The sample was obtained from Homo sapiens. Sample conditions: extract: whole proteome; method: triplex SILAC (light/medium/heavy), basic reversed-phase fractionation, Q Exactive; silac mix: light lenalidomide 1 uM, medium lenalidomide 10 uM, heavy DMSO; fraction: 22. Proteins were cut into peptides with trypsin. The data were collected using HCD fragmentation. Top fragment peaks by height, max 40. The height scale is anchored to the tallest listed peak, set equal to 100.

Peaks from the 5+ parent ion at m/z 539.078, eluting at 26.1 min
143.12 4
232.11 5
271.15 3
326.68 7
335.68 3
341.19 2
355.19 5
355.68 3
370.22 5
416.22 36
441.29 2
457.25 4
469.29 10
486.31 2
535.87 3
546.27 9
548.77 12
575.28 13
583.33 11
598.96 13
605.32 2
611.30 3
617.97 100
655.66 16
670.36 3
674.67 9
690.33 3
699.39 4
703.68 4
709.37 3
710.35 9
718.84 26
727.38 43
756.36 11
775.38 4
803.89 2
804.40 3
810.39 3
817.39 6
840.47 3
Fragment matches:
271.15 → b2
326.68 → b6-H2O^2+
335.68 → b6^2+
341.19 → int. SRP
355.19 → b7-H2O^2+
355.68 → b7-NH3^2+
370.22 → b3
416.22 → y4
441.29 → a4
469.29 → b4
546.27 → y15^3+
575.28 → y16^3+
583.33 → b5
598.96 → y17^3+
617.97 → y18^3+
655.66 → y19^3+
670.36 → b6
674.67 → y20^3+
699.39 → a7
703.68 → y21^3+
709.37 → b7-H2O
710.35 → b7-NH3
727.38 → b7
756.36 → y7
810.39 → y15-NH3^2+
840.47 → b8
What it could be:
1. NRVVNSGLGASPASRPTRDPQDPSGR [very likely, 90%]
Share of listed intensity explained: 81% | Backbone bonds with an ion: 12 of 25 | Source protein: Epithelial-stromal interaction protein 1 (EPSTI1, Q96J88) | Organism: Homo sapiens | Residues whose order the peaks leave open: N1-R2, P12-D19, P20-D22, P23-R26